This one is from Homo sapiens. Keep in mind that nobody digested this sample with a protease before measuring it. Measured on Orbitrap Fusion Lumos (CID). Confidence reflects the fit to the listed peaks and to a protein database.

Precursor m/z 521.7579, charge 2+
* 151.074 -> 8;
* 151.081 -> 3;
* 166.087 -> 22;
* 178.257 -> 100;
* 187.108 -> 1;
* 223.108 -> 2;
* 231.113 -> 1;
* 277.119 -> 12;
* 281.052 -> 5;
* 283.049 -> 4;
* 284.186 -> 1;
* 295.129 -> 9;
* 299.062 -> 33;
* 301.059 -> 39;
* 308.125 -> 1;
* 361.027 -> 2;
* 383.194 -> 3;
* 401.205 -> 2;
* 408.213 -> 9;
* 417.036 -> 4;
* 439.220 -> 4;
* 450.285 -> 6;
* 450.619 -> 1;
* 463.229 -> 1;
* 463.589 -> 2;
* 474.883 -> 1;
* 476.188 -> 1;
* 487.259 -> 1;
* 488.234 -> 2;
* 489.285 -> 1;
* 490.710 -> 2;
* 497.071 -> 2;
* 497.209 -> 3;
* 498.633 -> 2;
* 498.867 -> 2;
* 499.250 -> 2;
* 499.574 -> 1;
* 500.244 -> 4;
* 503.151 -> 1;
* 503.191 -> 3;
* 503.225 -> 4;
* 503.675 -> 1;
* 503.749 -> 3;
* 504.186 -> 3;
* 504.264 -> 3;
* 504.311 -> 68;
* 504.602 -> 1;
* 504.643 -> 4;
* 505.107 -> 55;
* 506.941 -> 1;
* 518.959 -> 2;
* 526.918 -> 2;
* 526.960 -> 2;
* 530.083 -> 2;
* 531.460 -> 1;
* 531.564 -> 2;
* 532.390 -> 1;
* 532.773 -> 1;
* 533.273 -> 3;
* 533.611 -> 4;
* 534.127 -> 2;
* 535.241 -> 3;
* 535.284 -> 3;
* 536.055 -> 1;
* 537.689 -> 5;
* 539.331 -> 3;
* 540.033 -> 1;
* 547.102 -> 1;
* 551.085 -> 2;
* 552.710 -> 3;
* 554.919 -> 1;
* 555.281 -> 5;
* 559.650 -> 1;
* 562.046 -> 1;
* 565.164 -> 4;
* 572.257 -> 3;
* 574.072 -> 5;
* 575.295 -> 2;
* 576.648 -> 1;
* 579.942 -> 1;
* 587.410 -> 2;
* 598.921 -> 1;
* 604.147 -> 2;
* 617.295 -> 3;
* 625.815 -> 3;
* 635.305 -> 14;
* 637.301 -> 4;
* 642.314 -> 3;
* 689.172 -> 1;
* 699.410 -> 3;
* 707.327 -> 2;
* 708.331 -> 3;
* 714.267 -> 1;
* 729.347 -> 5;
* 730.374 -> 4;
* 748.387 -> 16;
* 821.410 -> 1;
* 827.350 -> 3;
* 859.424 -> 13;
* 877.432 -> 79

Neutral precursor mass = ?
Multiplying (m/z − 1.00728) by 2 gives a neutral mass of 1041.501 Da.

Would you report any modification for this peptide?
No modifications to list.

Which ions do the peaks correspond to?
{"166.087": "y1 +F", "295.129": "y2 +E", "408.213": "y3 +L", "555.281": "y4 +F", "642.314": "y5 +S", "729.347": "y6 +S", "401.205": "b4", "488.234": "b5 +S", "635.305": "b6 +F", "748.387": "b7 +L", "877.432": "b8 +E", "277.119": "y2-H2O", "383.194": "b4-H2O", "617.295": "b6-H2O", "730.374": "b7-H2O", "859.424": "b8-H2O"}

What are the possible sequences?
ELASSFLEF
P(correct): 99%